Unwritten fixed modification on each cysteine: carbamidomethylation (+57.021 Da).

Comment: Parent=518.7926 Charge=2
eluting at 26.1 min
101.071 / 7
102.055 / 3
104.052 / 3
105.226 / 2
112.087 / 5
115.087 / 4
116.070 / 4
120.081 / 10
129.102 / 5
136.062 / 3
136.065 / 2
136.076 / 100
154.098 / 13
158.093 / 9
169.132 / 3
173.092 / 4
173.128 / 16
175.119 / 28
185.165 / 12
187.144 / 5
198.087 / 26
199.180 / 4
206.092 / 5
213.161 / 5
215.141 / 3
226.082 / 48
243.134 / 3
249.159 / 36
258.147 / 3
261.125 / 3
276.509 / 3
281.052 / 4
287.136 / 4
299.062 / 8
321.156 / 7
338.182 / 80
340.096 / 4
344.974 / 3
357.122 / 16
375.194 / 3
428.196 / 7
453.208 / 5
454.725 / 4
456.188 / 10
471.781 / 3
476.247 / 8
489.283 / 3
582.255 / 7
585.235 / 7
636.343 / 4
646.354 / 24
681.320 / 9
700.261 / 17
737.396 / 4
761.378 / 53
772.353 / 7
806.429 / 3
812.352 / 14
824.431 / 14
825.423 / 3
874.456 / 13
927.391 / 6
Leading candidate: VLSTFSNIR, 0.80; alternatively another sequence or form, 0.20
Annotated peaks: y1 175.119, y4 489.283, y5 636.343, y6 737.396, y7 824.431, b2 213.161, y1-NH3 158.093, y7-H2O 806.429, a2 185.165, imm R-NH3 112.087, imm F 120.081

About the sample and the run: Peptides were generated by digestion with trypsin. Measured on Orbitrap Exploris 240 (HCD).